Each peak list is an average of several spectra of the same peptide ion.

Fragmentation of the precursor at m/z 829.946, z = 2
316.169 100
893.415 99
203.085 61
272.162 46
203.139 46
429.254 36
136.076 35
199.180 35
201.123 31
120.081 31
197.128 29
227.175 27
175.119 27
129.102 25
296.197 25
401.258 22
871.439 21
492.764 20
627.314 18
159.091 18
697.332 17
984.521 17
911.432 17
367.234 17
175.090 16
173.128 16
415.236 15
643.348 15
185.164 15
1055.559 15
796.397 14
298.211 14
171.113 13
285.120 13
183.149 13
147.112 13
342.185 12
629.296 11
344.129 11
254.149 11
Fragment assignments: a2 (175.090) | b2 (203.085) | y2 (203.139) | int(ALI) (298.211) | b3 (316.169) | int(PML) (342.185) | int(DPM) (344.129) | a4 (401.258) | b4 (429.254) | b6 (643.348) | b8 (871.439) | b9 (984.521) | b10 (1055.559)
Call: MALIVDPMLATGGSVIA (confidence 99%)
Calculated mass: 1657.8783 Da | Intensity explained: 37% | Backbone bonds with an ion: 8 of 16 | Source protein: Uracil phosphoribosyltransferase (upp, P0A8F0) | Residues: 125-141 | Species: Escherichia coli

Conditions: The sample is from Escherichia coli. These are HCD spectra.